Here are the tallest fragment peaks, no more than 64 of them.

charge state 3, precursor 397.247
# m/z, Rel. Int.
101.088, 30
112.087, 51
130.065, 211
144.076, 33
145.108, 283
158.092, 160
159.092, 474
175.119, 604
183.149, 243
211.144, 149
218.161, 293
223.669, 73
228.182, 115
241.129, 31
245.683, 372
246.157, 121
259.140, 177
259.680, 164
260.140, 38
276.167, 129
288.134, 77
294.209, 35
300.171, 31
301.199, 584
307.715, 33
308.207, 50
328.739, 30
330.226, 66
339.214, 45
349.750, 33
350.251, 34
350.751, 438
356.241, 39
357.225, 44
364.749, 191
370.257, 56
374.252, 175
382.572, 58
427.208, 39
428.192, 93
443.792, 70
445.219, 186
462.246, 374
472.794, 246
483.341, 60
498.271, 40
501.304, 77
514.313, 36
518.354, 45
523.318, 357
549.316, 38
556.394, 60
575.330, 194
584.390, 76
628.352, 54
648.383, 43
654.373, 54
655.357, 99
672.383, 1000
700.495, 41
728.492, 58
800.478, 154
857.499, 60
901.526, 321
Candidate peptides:
1. [+144.1021]-TK[+144.1021]PIWTR, 0.99
Modified residues: an iTRAQ 4-plex tag on the N-terminus and an iTRAQ 4-plex tag on K2
Molecular formula: C50[13C]6H92N14[15N]2O12
Calculated mass: 1188.7223 Da
Matched intensity: 59%
Measured neutral mass: 1188.719 Da
Order not fixed by the main ion series: none
Identified fragments: y1 at 175.119; y2 at 276.167; y3 at 462.246; y4 at 575.330; y5 at 672.383; y6^2 at 472.794; b1 at 246.157; b2 at 518.354; b2^2 at 259.680; b3^2 at 308.207; b4 at 728.492; b4^2 at 364.749; y1-NH3 at 158.092; y2-NH3 at 259.140; y3-NH3 at 445.219; y5-H2O at 654.373; y5-NH3 at 655.357; a1 at 218.161; a4 at 700.495; PI-CO internal at 183.149; PI internal at 211.144; WT-CO internal at 260.140; WT internal at 288.134; IW internal at 300.171; K[+144.1021]P internal at 370.257; K[+144.1021]PI internal at 483.341; PIWT internal at 498.271; immonium R-NH3 at 112.087; immonium W at 159.092; whole tag at 145.108

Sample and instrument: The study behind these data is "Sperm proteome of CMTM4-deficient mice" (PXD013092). organism=Mus musculus. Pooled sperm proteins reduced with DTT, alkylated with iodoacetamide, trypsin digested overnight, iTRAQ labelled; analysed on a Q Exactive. Conditions of this sample: material: sperm; itraq mix: Cmtm4 knockout and wild type. The proteins had been digested by trypsin. The peptides were measured on Q Exactive.